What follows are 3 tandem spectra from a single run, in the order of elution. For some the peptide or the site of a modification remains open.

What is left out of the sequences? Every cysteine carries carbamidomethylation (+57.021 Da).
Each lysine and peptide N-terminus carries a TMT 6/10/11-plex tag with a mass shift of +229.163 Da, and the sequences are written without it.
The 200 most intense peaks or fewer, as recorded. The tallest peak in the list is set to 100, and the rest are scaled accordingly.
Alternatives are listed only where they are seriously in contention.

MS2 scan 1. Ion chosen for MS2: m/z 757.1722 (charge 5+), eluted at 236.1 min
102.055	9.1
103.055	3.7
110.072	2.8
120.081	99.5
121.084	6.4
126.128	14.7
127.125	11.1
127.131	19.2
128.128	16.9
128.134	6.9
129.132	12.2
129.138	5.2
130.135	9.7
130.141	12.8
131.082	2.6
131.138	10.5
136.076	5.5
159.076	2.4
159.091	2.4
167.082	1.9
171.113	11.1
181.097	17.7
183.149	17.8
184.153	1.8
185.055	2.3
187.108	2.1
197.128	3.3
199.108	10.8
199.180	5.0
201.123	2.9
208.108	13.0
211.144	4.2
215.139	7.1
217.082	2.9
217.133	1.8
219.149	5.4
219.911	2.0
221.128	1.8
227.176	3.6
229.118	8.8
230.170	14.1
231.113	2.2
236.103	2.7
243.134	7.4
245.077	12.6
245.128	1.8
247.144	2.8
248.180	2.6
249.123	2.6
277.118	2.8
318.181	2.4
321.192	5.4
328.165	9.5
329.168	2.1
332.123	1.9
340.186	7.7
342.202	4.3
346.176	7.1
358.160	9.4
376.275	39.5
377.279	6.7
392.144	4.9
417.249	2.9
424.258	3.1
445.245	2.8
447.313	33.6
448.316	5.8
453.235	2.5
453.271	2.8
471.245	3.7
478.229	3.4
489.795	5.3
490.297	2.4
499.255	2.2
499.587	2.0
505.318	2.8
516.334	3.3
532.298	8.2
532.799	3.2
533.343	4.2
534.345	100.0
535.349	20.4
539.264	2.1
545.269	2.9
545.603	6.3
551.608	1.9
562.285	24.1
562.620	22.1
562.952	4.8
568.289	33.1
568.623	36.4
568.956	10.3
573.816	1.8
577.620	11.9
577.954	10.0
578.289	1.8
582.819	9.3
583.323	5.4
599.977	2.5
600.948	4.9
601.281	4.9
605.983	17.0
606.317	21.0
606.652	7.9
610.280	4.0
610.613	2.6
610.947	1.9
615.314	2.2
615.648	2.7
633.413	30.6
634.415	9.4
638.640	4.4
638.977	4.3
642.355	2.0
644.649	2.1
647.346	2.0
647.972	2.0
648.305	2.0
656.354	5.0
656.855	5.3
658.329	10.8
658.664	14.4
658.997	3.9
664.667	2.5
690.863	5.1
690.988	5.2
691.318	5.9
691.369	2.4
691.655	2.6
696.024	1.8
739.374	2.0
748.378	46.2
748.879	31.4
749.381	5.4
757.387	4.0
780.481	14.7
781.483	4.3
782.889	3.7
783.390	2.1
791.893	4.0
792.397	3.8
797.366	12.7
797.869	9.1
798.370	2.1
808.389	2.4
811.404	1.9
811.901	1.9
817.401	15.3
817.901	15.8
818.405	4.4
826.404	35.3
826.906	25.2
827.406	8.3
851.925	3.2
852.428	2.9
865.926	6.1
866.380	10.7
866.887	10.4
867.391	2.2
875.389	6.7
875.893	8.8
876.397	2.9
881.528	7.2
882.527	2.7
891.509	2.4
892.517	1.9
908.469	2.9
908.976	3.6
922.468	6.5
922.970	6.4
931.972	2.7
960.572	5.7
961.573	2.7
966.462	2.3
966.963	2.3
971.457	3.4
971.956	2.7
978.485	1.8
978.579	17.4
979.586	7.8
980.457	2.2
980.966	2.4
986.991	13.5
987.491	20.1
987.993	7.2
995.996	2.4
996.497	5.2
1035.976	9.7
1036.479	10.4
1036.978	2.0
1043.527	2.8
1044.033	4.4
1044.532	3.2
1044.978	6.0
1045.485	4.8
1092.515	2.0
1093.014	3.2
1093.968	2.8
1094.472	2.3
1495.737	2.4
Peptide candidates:
  MKESETFS[Phospho]DSS[Phospho]PIEIIDEFPTFVSAK [90%]
Precursor mass error: +3.7 ppm
Peak assignments: 534.345 is y_3; 120.081 is F immonium; 748.378 is b_9-H3PO4(2+); 376.275 is y_1; 447.313 is y_2; 748.879 is b_9-H3PO4(2+) iso1; 633.413 is y_4; 535.349 is y_3 iso1; 127.131 is reporter ion; 183.149 is PI-CO internal; 181.097 is PT-H2O internal; 978.579 is y_7; 128.128 is reporter ion; 126.128 is reporter ion; 780.481 is y_5; 230.170 is cleaved tag; 130.141 is reporter ion; 797.366 is b_9(2+); 245.077 is DE internal; 129.132 is reporter ion; 171.113 is PT-CO internal; 127.125 is reporter ion; 199.108 is PT internal; 131.138 is reporter ion; 130.135 is reporter ion; 328.165 is FPT-H2O internal; 634.415 is y_4 iso1; 358.160 is IDE internal; 582.819 is b_6(2+); 102.055 is E immonium; 797.869 is b_9(2+) iso1; 229.118 is ID internal; 875.893 is b_11-H3PO4(2+) iso1; 532.298 is b_5(2+); 979.586 is y_7 iso1; 340.186 is PIE internal; 243.134 is IE internal; 881.528 is y_6; 346.176 is FPT internal; 215.139 is IE-CO internal; 128.134 is reporter ion; 875.389 is b_11-H3PO4(2+); 377.279 is y_1 iso1; 121.084 is F immonium iso1; 1044.978 is b_14-H3PO4(2+); 448.316 is y_2 iso1; 960.572 is y_7-H2O; 219.149 is FV-CO internal; 583.323 is b_6(2+) iso1; 749.381 is b_9-H3PO4(2+) iso2; 489.795 is y_7(2+); 656.855 is b_7(2+) iso1; 129.138 is reporter ion; 690.863 is b_8-H3PO4(2+); 199.180 is II-CO internal; 656.354 is b_7(2+); 392.144 is DEF internal; 1045.485 is b_14-H3PO4(2+) iso1; 781.483 is y_5 iso1; 342.202 is IID internal; 211.144 is PI internal; 791.893 is b_10-H3PO4(2+); 792.397 is b_10-H3PO4(2+) iso1; 471.245 is EIID internal; 227.176 is II internal; 516.334 is y_3-H2O; 532.799 is b_5(2+) iso1; 424.258 is b_3(2+); 876.397 is b_11-H3PO4(2+) iso2; 217.082 is ES internal; 201.123 is ID-CO internal; 277.118 is EF internal; 453.271 is PIEI internal; 1093.968 is b_14(2+); 247.144 is FV internal; 445.245 is PTFV internal; 882.527 is y_6 iso1; 961.573 is y_7-H2O iso1; 131.082 is SA-CO internal; 249.123 is TF internal; 980.966 is b_13-H3PO4(2+) iso1; 490.297 is y_7(2+) iso1; 159.076 is SA internal; 691.369 is b_8-H3PO4(2+) iso1; 1495.737 is b_9-H3PO4; 1094.472 is b_14(2+) iso1; 231.113 is TF-H2O internal; 980.457 is b_13-H3PO4(2+); 187.108 is VS internal; 329.168 is FPT-H2O internal iso1; 798.370 is b_9(2+) iso2; 647.346 is b_7-H2O(2+); 221.128 is TF-CO internal; 573.816 is b_6-H2O(2+); 184.153 is PI-CO internal iso1; 245.128 is FP internal; 217.133 is FP-CO internal

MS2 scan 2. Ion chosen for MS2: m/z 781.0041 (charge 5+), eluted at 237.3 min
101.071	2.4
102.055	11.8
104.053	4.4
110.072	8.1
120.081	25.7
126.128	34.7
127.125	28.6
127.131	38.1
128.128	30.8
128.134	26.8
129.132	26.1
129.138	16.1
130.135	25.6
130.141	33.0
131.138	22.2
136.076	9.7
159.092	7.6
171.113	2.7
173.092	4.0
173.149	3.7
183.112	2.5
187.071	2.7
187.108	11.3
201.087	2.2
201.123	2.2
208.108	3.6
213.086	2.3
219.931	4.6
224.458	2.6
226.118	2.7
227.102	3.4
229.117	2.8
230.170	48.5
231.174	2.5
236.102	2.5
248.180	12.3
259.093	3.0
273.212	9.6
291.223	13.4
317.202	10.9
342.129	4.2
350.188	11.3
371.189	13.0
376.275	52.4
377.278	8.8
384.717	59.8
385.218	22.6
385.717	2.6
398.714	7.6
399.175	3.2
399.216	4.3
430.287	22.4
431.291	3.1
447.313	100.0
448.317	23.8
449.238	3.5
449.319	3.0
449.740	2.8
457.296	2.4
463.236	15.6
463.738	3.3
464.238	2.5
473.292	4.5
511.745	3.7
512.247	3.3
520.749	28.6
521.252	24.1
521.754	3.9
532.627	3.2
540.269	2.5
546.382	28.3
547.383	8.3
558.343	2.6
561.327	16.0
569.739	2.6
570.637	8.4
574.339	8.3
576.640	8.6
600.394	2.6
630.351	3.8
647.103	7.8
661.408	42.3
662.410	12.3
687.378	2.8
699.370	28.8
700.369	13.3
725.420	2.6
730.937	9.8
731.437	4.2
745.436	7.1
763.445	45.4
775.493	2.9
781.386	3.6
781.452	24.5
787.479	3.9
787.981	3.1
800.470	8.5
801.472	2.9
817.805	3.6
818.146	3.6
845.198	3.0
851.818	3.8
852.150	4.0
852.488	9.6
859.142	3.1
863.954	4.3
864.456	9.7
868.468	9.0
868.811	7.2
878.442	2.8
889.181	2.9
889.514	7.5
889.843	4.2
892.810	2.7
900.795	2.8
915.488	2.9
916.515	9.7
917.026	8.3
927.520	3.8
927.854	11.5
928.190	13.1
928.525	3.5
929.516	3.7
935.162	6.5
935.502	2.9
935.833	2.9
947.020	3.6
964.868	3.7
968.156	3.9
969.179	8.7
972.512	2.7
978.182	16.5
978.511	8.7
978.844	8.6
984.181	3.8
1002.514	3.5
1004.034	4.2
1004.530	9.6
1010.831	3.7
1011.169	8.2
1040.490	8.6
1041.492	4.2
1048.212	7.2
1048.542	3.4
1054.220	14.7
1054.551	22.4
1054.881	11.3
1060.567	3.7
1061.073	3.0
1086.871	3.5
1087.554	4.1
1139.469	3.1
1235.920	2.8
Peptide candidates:
  SLMS[Phospho]S[Phospho]PEDLTKDFEELKAEEIDVAK [95%]
Precursor mass error: +6.7 ppm
Peak assignments: 447.313 is y_2; 376.275 is y_1; 230.170 is cleaved tag; 661.408 is y_4; 127.131 is reporter ion; 126.128 is reporter ion; 130.141 is reporter ion; 128.128 is reporter ion; 127.125 is reporter ion; 546.382 is y_3; 128.134 is reporter ion; 129.132 is reporter ion; 120.081 is F immonium; 130.135 is reporter ion; 448.317 is y_2 iso1; 430.287 is b_2; 131.138 is reporter ion; 129.138 is reporter ion; 561.327 is b_3; 928.190 is y_18(3+) iso2; 662.410 is y_4 iso1; 102.055 is E immonium; 927.854 is y_18(3+) iso1; 317.202 is b_1; 730.937 is y_9(2+); 377.278 is y_1 iso1; 574.339 is TKD internal; 547.383 is y_3 iso1; 889.514 is y_17(3+) iso1; 104.053 is M immonium; 731.437 is y_9(2+) iso1; 889.843 is y_17(3+) iso2; 342.129 is PED internal; 787.479 is y_10(2+); 630.351 is b_4-H3PO4; 927.520 is y_18(3+); 818.146 is y_15(3+) iso1; 817.805 is y_15(3+); 928.525 is y_18(3+) iso3; 787.981 is y_10(2+) iso1; 431.291 is b_2 iso1; 449.319 is y_2 iso2; 889.181 is y_17(3+); 600.394 is ELK internal; 558.343 is KAE internal; 231.174 is cleaved tag iso1

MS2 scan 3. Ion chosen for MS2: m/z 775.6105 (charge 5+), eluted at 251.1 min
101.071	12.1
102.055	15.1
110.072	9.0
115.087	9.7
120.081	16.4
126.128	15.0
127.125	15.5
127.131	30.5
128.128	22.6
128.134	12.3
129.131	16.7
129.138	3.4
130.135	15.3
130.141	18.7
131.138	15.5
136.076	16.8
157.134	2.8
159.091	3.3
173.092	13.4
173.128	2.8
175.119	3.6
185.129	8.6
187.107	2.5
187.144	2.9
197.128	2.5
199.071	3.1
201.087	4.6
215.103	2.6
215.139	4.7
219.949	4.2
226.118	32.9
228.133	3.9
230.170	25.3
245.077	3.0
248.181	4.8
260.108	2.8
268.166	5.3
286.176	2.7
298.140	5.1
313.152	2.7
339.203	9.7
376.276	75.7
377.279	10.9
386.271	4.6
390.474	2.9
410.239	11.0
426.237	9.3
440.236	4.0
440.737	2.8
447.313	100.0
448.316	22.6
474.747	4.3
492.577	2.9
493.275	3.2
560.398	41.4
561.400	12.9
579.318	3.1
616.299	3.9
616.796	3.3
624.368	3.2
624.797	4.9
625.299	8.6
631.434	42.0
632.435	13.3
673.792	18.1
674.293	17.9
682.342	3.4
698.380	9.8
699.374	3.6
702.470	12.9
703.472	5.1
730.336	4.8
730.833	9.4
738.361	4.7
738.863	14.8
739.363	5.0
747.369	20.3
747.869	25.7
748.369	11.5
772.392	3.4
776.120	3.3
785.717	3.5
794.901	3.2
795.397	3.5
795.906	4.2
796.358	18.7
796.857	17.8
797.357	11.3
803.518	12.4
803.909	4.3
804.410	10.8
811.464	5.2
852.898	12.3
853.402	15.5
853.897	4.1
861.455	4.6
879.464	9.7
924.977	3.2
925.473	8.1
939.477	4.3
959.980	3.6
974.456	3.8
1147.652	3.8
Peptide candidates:
  RLS[Phospho]NVS[Phospho]SSGSINLLESPQLATLAEDVTAALAK [60%]
  RLS[Phospho]NVSSSGS[Phospho]INLLESPQLATLAEDVTAALAK [10%]
  RLS[Phospho]NVSS[Phospho]SGSINLLESPQLATLAEDVTAALAK [10%]
  RLS[Phospho]NVSSS[Phospho]GSINLLESPQLATLAEDVTAALAK [5%]
Too few site-determining ions to place the modification firmly.
Peak assignments, assuming the first: 447.313 is y_2; 376.276 is y_1; 631.434 is y_4; 560.398 is y_3; 226.118 is PQ internal; 127.131 is reporter ion; 747.869 is b_12-H3PO4(2+) iso1; 230.170 is cleaved tag; 448.316 is y_2 iso1; 128.128 is reporter ion; 747.369 is b_12-H3PO4(2+); 130.141 is reporter ion; 796.358 is b_12(2+); 673.792 is b_10-H2O(2+); 674.293 is b_10-H2O(2+) iso1; 796.857 is b_12(2+) iso1; 129.131 is reporter ion; 127.125 is reporter ion; 131.138 is reporter ion; 853.402 is b_13(2+) iso1; 130.135 is reporter ion; 102.055 is E immonium; 126.128 is reporter ion; 173.092 is AT internal; 632.435 is y_4 iso1; 702.470 is y_5; 561.400 is y_3 iso1; 803.518 is y_6; 852.898 is b_13(2+); 128.134 is reporter ion; 101.071 is Q immonium; 748.369 is b_12-H3PO4(2+) iso2; 797.357 is b_12(2+) iso2; 410.239 is PQLA internal; 377.279 is y_1 iso1; 339.203 is PQL internal; 879.464 is b_5; 426.237 is SPQL internal; 185.129 is LA internal; 268.166 is LAT-H2O internal; 703.472 is y_5 iso1; 730.336 is b_11-H2O(2+); 215.139 is TL internal; 861.455 is b_5-H2O; 201.087 is AE internal; 386.271 is b_1; 474.747 is b_6-H3PO4(2+); 803.909 is b_13-H3PO4(2+); 853.897 is b_13(2+) iso2; 440.236 is b_5(2+); 228.133 is IN internal; 129.138 is reporter ion; 624.368 is PQLATL internal; 924.977 is b_15-H3PO4(2+); 245.077 is ED internal; 187.144 is TL-CO internal; 157.134 is LA-CO internal; 440.737 is b_5(2+) iso1; 286.176 is LAT internal; 313.152 is SPQ internal; 215.103 is DV internal; 187.107 is DV-CO internal; 197.128 is TL-H2O internal

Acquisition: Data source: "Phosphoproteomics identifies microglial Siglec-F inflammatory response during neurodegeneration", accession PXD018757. The origin of the sample is Mus musculus. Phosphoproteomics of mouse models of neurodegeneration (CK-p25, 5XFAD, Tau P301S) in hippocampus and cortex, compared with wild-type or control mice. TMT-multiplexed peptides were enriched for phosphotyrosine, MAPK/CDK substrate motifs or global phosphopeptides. Conditions of this sample: method: TMT labelled, phosphopeptide enrichment, LC-MS/MS. Enzymatic digestion was performed using trypsin. Note that fragmentation was by HCD.